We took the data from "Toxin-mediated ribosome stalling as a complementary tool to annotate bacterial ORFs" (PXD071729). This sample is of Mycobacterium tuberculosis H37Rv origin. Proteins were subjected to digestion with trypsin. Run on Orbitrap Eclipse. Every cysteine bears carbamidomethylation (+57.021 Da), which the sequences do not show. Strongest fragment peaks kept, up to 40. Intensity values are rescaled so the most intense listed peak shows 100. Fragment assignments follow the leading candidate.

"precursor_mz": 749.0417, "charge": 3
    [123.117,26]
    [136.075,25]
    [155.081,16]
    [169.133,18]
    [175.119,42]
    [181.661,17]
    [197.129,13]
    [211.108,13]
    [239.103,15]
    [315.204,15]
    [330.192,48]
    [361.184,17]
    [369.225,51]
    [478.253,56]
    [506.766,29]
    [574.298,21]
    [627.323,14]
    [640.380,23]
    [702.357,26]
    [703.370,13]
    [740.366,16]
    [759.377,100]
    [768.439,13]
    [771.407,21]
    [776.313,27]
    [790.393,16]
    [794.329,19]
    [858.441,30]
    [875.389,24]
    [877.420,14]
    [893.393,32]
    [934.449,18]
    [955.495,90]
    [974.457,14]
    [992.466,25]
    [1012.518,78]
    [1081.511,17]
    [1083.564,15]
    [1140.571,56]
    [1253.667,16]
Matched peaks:
y1 +R 175.119
y3 +AD 361.184
y5 +NV 574.298
y6 +Q 702.357
y7 +G 759.377
y8 +V 858.441
y9 +P 955.495
y9^2 478.253
y10 +G 1012.518
y10^2 506.766
y11 +A 1083.564
y12 +G 1140.571
y13 +L 1253.667
y13^2 627.323
b7 794.329
b8 +V 893.393
b9 +V 992.466
b7-H2O 776.313
b8-H2O 875.389
b9-H2O 974.457
GP internal 155.081
PV-CO internal 169.133
PV internal 197.129
immonium Y 136.075
Candidate peptides:
1. EGETYDVVVLGAGPVGQNVADR (confidence 0.99)
Monoisotopic mass: 2244.1022 Da
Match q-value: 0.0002
Species: Mycobacterium tuberculosis
Measured neutral mass: 2244.103 Da